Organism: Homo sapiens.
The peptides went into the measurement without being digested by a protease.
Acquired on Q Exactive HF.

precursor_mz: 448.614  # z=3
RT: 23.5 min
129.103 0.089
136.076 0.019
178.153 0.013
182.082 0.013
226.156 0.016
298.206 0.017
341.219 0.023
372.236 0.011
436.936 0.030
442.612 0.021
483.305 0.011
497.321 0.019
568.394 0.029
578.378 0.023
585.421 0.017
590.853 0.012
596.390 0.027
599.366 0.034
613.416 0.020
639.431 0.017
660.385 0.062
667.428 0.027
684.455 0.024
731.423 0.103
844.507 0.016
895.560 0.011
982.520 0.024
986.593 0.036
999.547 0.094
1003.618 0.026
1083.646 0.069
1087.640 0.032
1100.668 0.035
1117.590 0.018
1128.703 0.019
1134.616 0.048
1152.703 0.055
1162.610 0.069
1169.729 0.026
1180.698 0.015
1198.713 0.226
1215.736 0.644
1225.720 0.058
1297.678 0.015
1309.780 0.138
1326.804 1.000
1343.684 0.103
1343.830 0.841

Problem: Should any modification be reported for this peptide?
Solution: Modifications to report: none.

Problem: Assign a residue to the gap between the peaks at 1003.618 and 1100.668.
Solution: It works out to 97.050, which fits proline (P) (residue mass 97.053).

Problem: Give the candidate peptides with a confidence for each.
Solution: KSRKLAYRPPK
Reliability: 99%

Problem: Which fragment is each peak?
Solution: y1-H2O 129.103, immonium Y 136.076, y2-H2O 226.156, b5-H2O²⁺ 298.206, y3 341.219, b3 372.236, parent-H2O³⁺ 442.612, b4-NH3 483.305, y4 497.321, a5 585.421, b10-NH3²⁺ 590.853, b5-NH3 596.390, b10²⁺ 599.366, b5 613.416, y5 660.385, b6-NH3 667.428, b6 684.455, y6 731.423, y7 844.507, b8-NH3 986.593, b8 1003.618, b9-NH3 1083.646, b9 1100.668, y9 1128.703, b10-NH3 1180.698, y10-NH3 1198.713, y10 1215.736, parent 1343.830

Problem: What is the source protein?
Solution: Cytochrome c1, heme protein, mitochondrial (CYC1, P08574), residues 315 to 325.

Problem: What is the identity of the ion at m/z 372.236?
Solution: m/z 372.236 is labelled b3, which refers to the first 3 residues (KSR), charge 1+.

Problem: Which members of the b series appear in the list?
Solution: b3, b5, b6, b8, b9 and b10.

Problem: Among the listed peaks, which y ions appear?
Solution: y3, y4, y5, y6, y7, y9 and y10.